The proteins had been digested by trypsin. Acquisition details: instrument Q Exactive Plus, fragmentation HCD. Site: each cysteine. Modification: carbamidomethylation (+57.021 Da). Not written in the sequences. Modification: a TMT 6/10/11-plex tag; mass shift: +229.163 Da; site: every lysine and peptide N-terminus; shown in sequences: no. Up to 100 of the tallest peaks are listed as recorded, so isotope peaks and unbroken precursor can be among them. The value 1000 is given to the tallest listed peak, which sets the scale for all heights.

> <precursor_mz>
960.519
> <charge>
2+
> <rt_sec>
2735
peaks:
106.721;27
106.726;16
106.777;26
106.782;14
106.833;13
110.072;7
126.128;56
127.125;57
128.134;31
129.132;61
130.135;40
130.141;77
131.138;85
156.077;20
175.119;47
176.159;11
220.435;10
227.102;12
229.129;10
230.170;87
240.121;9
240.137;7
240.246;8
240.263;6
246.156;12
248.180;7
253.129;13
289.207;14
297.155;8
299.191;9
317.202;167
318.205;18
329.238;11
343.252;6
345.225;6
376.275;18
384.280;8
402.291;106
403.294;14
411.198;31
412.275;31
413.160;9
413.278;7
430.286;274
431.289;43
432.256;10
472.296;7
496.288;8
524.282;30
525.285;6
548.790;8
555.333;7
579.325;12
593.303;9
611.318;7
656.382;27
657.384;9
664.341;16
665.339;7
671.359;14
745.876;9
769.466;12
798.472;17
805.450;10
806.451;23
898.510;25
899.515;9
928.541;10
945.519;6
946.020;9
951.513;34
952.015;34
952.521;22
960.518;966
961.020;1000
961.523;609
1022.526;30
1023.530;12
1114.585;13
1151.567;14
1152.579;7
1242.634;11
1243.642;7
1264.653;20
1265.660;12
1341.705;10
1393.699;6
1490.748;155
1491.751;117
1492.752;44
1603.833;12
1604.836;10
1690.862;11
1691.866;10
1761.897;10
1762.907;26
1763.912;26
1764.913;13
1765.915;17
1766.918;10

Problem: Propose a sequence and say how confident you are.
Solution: SIPELESEQVFSVAR [secure, 99%]

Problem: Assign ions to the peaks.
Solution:
175.119,y1
246.156,y2
345.225,y3
432.256,y4
579.325,y5
806.451,y7
1022.526,y9
1151.567,y10
1264.653,y11
1393.699,y12
1490.748,y13
745.876,y13²⁺
1603.833,y14
317.202,b1
430.286,b2
656.382,b4
769.466,b5
898.510,b6
1114.585,b8
1242.634,b9
1341.705,b10
229.129,y2-NH3
412.275,b2-H2O
289.207,a1
402.291,a2
951.513,p-H2O²⁺
960.518,p²⁺
227.102,int(PE)
230.170,intact tag
126.128,reporter ion
127.125,reporter ion
128.134,reporter ion
129.132,reporter ion
130.135,reporter ion
130.141,reporter ion
131.138,reporter ion
318.205,b1 13C
403.294,a2 13C
413.278,b2-H2O 13C
431.289,b2 13C
657.384,b4 13C
899.515,b6 13C
952.015,p-H2O²⁺ 13C
952.521,p-H2O²⁺ 13C2
961.020,p²⁺ 13C
961.523,p²⁺ 13C2
1023.530,y9 13C
1152.579,y10 13C
1243.642,b9 13C
1265.660,y11 13C
1491.751,y13 13C
1492.752,y13 13C2
1604.836,y14 13C

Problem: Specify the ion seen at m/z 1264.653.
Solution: That peak, m/z 1264.653, is y11: the last 11 residues (LESEQVFSVAR), charge 1+.

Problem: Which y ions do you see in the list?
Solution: y1, y2, y3, y4, y5, y7, y9, y10, y11, y12, y13 and y14.